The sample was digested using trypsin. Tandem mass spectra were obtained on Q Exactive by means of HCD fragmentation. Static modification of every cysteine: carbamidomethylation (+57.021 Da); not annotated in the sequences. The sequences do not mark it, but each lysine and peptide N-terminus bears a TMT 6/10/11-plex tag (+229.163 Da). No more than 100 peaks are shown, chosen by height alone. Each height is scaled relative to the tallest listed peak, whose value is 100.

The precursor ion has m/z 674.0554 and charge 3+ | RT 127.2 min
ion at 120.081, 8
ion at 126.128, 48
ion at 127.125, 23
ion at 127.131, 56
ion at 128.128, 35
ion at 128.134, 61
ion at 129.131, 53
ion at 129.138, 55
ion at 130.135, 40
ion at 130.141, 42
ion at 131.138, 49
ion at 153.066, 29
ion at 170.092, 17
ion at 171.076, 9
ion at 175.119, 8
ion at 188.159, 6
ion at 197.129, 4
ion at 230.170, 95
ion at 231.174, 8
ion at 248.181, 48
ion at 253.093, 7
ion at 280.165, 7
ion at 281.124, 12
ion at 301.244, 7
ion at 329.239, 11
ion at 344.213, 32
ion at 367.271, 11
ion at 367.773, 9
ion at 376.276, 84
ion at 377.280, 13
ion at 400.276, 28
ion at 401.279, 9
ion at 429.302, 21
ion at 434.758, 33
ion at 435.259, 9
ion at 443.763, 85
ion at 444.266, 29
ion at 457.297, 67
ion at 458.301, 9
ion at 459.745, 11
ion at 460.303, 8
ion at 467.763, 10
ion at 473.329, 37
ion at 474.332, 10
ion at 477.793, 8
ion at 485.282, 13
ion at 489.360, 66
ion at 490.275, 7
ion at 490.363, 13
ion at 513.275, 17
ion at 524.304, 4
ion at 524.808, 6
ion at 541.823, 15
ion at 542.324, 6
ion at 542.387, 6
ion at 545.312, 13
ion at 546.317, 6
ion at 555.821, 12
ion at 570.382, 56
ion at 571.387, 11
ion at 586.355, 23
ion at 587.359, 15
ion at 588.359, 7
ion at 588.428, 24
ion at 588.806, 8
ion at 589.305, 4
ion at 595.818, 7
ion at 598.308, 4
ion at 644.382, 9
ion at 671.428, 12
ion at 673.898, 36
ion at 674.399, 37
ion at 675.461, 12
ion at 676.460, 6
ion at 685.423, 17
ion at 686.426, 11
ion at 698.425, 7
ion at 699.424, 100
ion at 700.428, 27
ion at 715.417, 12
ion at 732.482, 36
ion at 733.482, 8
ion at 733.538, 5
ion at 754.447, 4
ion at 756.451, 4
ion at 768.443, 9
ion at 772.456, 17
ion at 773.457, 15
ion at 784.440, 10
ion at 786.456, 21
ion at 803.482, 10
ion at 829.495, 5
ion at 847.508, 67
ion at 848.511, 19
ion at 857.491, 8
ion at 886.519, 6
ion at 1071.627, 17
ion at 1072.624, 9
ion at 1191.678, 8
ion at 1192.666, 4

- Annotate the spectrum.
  {"126.13": "reporter ion", "127.13": "reporter ion", "127.13": "reporter ion", "128.13": "reporter ion", "128.13": "reporter ion", "129.13": "reporter ion", "129.14": "reporter ion", "130.14": "reporter ion", "130.14": "reporter ion", "131.14": "reporter ion", "230.17": "cleaved tag", "231.17": "cleaved tag isotope", "344.21": "b1", "376.28": "y1", "377.28": "y1 isotope", "429.30": "a2", "457.30": "b2", "458.30": "b2 isotope", "489.36": "y2", "490.36": "y2 isotope", "542.39": "a3", "570.38": "b3", "571.39": "b3 isotope", "588.43": "y3", "671.43": "a4", "699.42": "b4", "700.43": "b4 isotope", "732.48": "y5", "733.48": "y5 isotope", "768.44": "b5-H2O", "786.46": "b5", "829.50": "y6-NH3"}

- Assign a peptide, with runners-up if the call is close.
  - NLIESM(+15.99)QINGSVLK	99%

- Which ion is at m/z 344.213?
  That peak, m/z 344.213, is b1: the first residue (N), charge 1+.

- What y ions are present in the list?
  y1, y2, y3 and y5.